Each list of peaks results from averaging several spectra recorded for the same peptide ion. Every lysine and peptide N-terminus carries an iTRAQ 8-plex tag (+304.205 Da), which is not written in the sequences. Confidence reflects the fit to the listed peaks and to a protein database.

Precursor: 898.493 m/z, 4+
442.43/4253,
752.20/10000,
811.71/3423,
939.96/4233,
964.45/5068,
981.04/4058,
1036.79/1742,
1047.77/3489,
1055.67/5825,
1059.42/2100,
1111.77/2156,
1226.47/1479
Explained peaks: 442.43 y2^2, 981.04 y13^2, 1055.67 b6, 1036.79 b15-H2O^2
Call: VLYEVFPMSFLMEQAGGQAFTGKK
Chance of being right: 0.60
Could also be: something else [0.40]

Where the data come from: Organism of origin: Arabidopsis thaliana. Fragmentation used: CID. The fragment scans are low resolution (about ±0.5 m/z).